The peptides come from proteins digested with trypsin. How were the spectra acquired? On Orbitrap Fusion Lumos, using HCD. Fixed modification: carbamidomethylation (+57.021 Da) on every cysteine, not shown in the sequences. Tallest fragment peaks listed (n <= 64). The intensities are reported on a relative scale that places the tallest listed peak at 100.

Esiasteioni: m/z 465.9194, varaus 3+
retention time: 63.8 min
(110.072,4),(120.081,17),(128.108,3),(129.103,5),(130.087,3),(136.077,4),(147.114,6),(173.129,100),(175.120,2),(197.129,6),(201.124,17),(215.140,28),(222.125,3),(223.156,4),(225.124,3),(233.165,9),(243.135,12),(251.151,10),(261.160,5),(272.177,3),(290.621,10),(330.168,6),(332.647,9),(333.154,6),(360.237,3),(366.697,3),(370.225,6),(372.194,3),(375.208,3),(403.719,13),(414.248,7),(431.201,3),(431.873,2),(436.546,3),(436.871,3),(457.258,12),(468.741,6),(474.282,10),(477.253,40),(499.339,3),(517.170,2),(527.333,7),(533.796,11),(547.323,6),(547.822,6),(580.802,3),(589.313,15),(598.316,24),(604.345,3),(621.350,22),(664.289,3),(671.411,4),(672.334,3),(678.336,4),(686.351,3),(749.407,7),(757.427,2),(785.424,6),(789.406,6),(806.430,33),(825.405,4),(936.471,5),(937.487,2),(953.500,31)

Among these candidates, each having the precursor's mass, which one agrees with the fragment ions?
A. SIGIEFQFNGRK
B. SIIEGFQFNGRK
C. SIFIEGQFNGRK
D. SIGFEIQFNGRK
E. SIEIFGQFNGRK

The answer is E. Match counts for b and y ions: 8 for A, 10 for B, 10 for C, 8 for D and 14 for E.

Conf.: 99%
Fragment matches:
173.13: a2
477.25: y8++
806.43: y7
953.50: y8
215.14: int IE-CO
598.32: y10++
621.35: y5
201.12: b2
120.08: imm. F
589.31: y10-H2O++
403.72: y7++
457.26: y4-NH3
243.14: int IE
533.80: y9++
474.28: y4
233.17: int IF-CO
749.41: y6
330.17: b3
789.41: y7-NH3
147.11: y1
468.74: y8-NH3++
936.47: y8-NH3
261.16: int IF
129.10: y1-H2O
366.70: y6-NH3++
360.24: y3
225.12: int IE-H2O
375.21: y6++
130.09: y1-NH3